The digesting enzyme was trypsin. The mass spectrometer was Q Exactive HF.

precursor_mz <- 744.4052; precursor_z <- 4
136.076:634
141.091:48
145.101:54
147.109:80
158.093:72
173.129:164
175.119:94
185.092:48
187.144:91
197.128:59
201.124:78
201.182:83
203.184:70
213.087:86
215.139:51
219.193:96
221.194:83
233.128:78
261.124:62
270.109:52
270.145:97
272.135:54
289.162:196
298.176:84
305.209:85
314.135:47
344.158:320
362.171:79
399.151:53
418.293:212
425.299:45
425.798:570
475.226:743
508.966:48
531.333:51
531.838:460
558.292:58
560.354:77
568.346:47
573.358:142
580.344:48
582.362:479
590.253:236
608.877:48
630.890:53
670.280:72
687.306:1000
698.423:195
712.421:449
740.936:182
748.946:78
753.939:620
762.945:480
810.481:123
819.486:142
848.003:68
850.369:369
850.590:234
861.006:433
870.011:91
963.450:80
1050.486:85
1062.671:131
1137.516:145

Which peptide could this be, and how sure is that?
[iTRAQ8plex]-LK[iTRAQ8plex]PDTPYTITVSSLYPDGEGGR
Posterior probability: 99%

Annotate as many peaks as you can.
175.119 y1 +R, 289.162 y3 +GG, 475.226 y5 +GE, 590.253 y6 +D, 687.306 y7 +P, 344.158 y7 2+, 850.369 y8 +Y, 963.450 y9 +L, 1050.486 y10 +S, 1137.516 y11 +S, 418.293 b1 +[iTRAQ8plex]-L, 850.590 b2 +K[iTRAQ8plex], 425.798 b2 2+, 1062.671 b4 +PD, 531.838 b4 2+, 582.362 b5 2+ +T, 630.890 b6 2+ +P, 712.421 b7 2+ +Y, 762.945 b8 2+ +T, 819.486 b9 2+ +I, 870.011 b10 2+ +T, 158.093 y1-NH3, 272.135 y3-NH3, 670.280 y7-NH3, 573.358 b5-H2O 2+, 753.939 b8-H2O 2+, 810.481 b9-H2O 2+, 861.006 b10-H2O 2+, 173.129 int. TV-CO, 185.092 int. PD-CO, 187.144 int. TI-CO, 197.128 int. TI-H2O, 201.124 int. TV, 213.087 int. PD, 215.139 int. TI, 233.128 int. PY-CO, 261.124 int. PY, 270.109 int. PDG, 314.135 int. PDT, 362.171 int. TPY, 399.151 int. PDGE, 136.076 imm(Y)